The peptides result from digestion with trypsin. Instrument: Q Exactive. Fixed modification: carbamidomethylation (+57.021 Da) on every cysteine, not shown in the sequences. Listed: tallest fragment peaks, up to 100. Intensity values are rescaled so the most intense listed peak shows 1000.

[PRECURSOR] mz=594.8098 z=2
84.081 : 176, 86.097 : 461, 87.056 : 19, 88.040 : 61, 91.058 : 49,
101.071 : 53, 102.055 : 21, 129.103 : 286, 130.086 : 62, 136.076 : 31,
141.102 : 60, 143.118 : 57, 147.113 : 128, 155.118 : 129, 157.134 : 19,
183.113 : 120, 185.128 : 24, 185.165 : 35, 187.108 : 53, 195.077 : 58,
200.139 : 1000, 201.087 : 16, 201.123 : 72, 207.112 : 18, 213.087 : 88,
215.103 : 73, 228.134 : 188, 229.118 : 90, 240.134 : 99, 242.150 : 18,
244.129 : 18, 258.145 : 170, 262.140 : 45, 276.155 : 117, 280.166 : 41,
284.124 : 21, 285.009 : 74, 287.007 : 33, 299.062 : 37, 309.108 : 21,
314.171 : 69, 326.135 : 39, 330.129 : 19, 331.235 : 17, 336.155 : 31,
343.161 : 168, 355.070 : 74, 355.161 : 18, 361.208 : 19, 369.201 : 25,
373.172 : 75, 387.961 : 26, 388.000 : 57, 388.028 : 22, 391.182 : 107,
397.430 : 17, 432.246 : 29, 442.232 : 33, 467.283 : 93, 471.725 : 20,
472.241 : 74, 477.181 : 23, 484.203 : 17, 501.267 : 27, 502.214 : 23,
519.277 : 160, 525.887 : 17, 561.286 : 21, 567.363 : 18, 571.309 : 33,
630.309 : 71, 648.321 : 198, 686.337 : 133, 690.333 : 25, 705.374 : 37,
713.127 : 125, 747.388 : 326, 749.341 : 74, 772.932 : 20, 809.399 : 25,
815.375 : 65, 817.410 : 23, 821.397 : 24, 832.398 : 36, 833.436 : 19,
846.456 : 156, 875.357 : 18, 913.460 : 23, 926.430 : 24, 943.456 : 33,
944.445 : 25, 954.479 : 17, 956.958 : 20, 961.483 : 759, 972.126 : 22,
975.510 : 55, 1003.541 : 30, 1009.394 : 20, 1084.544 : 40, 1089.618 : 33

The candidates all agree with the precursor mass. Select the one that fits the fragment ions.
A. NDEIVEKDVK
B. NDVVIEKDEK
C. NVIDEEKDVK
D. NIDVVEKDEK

Selected: D, NIDVVEKDEK.

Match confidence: 0.99
Fragment assignments: a(2) (200.139) | y(8) (961.483) | imm L/I (86.097) | y(6) (747.388) | y(1)-H2O (129.103) | y(5) (648.321) | b(2) (228.134) | imm K-NH3 (84.081) | y(2)-H2O (258.145) | b(3) (343.161) | y(4) (519.277) | y(7) (846.456) | y(1) (147.113) | y(2) (276.155) | y(3) (391.182) | internal ID (229.118) | y(3)-H2O (373.172) | y(8)-H2O^2 (472.241) | internal DV (215.103) | internal ID-CO (201.123) | y(5)-H2O (630.309) | internal DVV (314.171) | y(1)-NH3 (130.086) | imm D (88.040) | internal DV-CO (187.108) | b(3)-NH3 (326.135) | b(4) (442.232) | y(4)-H2O (501.267) | internal EKDE (502.214) | b(8) (913.460) | imm E (102.055) | a(1) (87.056) | internal KD (244.129)